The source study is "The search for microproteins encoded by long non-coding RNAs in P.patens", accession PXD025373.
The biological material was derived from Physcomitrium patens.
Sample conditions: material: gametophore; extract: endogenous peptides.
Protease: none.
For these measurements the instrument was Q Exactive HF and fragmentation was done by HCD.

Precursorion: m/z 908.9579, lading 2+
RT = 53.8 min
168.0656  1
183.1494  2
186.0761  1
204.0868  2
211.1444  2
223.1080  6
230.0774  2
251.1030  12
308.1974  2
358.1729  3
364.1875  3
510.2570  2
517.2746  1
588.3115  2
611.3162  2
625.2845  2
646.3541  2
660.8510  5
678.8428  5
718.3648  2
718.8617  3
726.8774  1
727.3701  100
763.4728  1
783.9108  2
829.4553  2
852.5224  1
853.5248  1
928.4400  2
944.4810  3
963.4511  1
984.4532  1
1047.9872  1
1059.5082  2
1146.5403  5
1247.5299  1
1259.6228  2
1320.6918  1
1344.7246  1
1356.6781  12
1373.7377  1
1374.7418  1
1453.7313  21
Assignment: SYLPPLSDDQIARQVD
Confidence: confident
Modified residues: none; Calculated mass: 1815.9003 Da; Intensity explained: 85%; Cleavages seen: 10 of 15; Observed mass: 1815.901 Da
Peaks accounted for:
- 517.2746: y4
- 588.3115: y5
- 829.4553: y7
- 944.4810: y8
- 1059.5082: y9
- 1146.5403: y10
- 1259.6228: y11
- 1356.6781: y12
- 678.8428: y12^2
- 1453.7313: y13
- 727.3701: y13^2
- 783.9108: y14^2
- 251.1030: b2
- 364.1875: b3
- 718.3648: y13-H2O^2
- 718.8617: y13-NH3^2
- 223.1080: a2
- 183.1494: int(LP-CO)
- 211.1444: int(LP)
- 308.1974: int(LPP)
- 510.2570: int(PPLSD)
- 625.2845: int(PPLSDD)